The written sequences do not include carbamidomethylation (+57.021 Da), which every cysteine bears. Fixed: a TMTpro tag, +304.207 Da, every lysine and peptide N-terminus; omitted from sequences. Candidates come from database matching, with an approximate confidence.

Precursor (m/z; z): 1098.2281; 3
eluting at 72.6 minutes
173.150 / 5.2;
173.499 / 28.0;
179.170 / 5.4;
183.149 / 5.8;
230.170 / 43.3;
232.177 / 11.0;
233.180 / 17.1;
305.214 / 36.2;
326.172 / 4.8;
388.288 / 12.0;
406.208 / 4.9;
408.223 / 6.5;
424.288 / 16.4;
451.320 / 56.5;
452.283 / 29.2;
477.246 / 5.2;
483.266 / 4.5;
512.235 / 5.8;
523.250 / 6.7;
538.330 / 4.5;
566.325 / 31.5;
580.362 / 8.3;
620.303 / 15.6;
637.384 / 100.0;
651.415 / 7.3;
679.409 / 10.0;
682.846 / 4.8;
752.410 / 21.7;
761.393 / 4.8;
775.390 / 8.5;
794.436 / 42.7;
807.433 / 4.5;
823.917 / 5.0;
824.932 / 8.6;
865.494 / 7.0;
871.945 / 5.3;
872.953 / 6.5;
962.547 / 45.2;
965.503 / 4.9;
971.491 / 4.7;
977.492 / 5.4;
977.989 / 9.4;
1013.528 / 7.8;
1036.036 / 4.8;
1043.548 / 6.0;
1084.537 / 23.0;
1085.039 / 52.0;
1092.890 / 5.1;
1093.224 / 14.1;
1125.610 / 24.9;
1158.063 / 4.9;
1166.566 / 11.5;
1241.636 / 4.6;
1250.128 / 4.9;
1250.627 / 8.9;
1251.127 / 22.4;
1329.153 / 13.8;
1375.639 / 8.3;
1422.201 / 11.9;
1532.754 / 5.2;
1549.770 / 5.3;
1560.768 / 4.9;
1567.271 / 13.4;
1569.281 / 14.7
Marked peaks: cleaved tag (305.214); int. PLD (326.172); int. PPPN (406.208); int. PPNV (408.223); a1 (424.288); y1 (451.320); b1 (452.283); int. PLDGE (512.235); int. PPNVD (523.250); a2 (538.330); b2 (566.325); y2 (580.362); int. PPPNVD (620.303); y3 (637.384); a3 (651.415); b3 (679.409); b9(2+) (682.846); y4 (752.410); b4 (794.436); y5 (865.494); b13(2+) (871.945); y13(2+) (872.953); y6 (962.547); b6 (965.503); b15(2+) (977.492); b15(2+) 13C (977.989); b17(2+) (1084.537); b17(2+) 13C (1085.039); y7 (1125.610); y20(2+) (1250.128); y20(2+) 13C (1250.627); y20(2+) 13C2 (1251.127)
Proposed sequence: FNIDGNNERPSPPPNVDYPLDGEK
Posterior probability: 99%
Also possible: none
Modified residues: only the fixed ones
Molecular formula: C133[13C]14H224N34[15N]4O47
Calculated monoisotopic mass: 3291.6657 Da
Precursor mass error: -1.0 ppm
Cleavages seen: 16 of 23
From protein: Actin related protein 10 (Actr10, A0A8I6A8R4)
Residues the ladder does not order: G5-N6, N7-R9, P10-S11, P14-N15, V16-D17

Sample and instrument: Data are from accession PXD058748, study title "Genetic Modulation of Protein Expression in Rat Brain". Source species: Rattus norvegicus. Conditions of this sample: material: whole brain. Proteins were digested with trypsin. Instrument and fragmentation method: Orbitrap Fusion, HCD.